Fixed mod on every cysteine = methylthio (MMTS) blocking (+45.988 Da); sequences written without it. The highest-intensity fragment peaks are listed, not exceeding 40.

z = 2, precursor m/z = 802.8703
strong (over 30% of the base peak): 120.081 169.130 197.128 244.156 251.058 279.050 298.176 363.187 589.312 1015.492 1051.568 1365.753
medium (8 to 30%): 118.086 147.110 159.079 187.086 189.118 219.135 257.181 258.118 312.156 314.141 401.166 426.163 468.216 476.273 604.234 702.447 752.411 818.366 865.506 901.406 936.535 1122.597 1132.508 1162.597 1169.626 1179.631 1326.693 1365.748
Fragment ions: 120.081 (immonium F) | 1051.568 (y9) | 279.050 (b2) | 363.187 (y3) | 936.535 (y8) | 476.273 (y4) | 865.506 (y7) | 1162.597 (y10-17) | 1179.631 (y10) | 702.447 (y6) | 1326.693 (y11) | 147.110 (y1)
Interpretation: CEFQDAYLLLSEK [near certain]
Chemical formula: C71H109N15O23S2
Explained intensity: 31%
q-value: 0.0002
Residues whose order the peaks leave open: C1-E2, S11-E12

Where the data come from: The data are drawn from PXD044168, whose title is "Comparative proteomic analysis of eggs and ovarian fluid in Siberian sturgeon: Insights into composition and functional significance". Origin (species): Acipenser baerii. Comparative proteomic study of eggs and ovarian fluid collected from the same five hormonally stimulated Siberian sturgeon females in the spawning season. The aim was to characterise the protein composition of both materials and identify differentially abundant proteins and their functions. Enzymatic digestion was performed using trypsin. Data were collected on Orbitrap Exploris 480.